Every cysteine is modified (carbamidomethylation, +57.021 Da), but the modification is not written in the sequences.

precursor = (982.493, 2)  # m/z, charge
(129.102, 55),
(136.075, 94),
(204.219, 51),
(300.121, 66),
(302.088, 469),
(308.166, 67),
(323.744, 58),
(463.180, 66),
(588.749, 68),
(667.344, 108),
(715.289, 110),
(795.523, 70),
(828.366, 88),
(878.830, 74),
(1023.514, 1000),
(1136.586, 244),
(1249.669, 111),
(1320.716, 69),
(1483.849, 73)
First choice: TESYYAIIPATSPFFEK, probability 0.90
PTMs: none
Explained intensity: 68%
Source protein: LysR family transcriptional regulator (BSQ49_01190, A0A3Q8CC32)
Neutral mass: 1962.971 Da
Annotated peaks:
129.102  y1-H2O
136.075  Imm-Y
300.121  b3-H2O
463.180  b4-H2O
667.344  y5
715.289  b6
828.366  b7
1023.514  y9
1136.586  y10
1249.669  y11
1320.716  y12

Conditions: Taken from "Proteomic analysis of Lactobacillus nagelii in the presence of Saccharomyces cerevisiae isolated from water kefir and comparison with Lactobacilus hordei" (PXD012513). Conditions of this sample: organism: Liquorilactobacillus hordei; strain: TMW 1.1822; material: whole culture cells; treatment: none (single culture); time: 10 hour; medium: water kefir medium. Proteins were proteolysed with trypsin. Tandem mass spectra were obtained on Q Exactive HF by means of HCD fragmentation.